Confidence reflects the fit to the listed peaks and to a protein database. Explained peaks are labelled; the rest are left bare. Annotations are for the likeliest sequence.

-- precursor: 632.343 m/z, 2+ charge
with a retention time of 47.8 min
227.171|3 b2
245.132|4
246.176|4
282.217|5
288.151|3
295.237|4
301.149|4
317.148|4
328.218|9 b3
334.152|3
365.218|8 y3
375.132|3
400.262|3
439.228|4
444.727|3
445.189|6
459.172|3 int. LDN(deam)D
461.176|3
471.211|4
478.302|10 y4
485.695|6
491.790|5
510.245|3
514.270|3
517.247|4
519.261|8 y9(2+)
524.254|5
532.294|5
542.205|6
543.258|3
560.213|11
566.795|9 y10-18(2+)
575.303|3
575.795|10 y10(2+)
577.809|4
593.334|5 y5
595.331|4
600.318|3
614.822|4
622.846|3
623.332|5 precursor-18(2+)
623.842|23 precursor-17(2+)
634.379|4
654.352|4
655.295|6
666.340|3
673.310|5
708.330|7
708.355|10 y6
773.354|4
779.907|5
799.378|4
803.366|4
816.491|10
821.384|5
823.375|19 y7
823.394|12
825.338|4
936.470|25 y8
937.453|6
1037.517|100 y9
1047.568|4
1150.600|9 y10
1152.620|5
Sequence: ILTLDN(deam)DLFAK (99%)
Chemical formula: C58H94N12O19
Cleavages seen: 8 of 10
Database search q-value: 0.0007
Source protein: Beta sliding clamp (dnaN, B8GXP6)
Species: Caulobacter vibrioides
Observed mass: 1262.671 Da
Residues whose order the peaks leave open: F9-K11

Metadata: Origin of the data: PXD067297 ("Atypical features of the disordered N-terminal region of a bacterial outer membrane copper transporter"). The sample was obtained from Caulobacter vibrioides NA1000. Experimental condition: strain: NA1000; medium: PYE. Proteins were digested with trypsin. Mass spectrometer used: timsTOF Pro.